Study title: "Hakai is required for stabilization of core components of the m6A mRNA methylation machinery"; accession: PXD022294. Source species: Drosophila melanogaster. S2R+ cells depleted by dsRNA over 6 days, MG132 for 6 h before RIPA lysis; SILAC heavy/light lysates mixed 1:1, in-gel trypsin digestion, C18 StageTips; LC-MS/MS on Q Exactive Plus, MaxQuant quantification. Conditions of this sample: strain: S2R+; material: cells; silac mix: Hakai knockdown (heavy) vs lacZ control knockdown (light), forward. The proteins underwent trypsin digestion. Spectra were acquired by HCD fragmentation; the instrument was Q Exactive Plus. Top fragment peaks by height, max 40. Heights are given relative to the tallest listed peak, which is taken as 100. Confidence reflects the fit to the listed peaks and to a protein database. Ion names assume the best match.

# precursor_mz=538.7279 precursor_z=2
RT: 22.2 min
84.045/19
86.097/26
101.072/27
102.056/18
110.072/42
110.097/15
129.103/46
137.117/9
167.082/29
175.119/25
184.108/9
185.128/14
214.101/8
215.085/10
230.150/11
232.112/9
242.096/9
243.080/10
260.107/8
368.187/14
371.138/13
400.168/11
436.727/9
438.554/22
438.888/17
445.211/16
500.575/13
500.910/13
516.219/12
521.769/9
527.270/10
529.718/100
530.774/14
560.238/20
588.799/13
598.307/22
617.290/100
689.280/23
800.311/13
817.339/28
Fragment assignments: 529.72: precursor-H2O²⁺, 817.34: y6, 101.07: a1, 689.28: y5, 560.24: y4, 84.05: imm(E-H2O), 102.06: imm(E), 445.21: y3, 185.13: y1, 800.31: y6-NH3, 371.14: b3-NH3, 400.17: y6-H2O²⁺, 243.08: b2-NH3, 242.10: b2-H2O, 232.11: a2, 260.11: b2
Plausible peptides:
#1 QMQEDMER[Label:13C(6)15N(4)] [probable]
Monoisotopic mass: 1075.4302 Da
Precursor mass error: +10.3 ppm
Share of listed intensity explained: 40%
Backbone bonds with an ion: 5 of 7
Neutral mass: 1075.441 Da
Order taken from the database: Q1-M2, M6-E7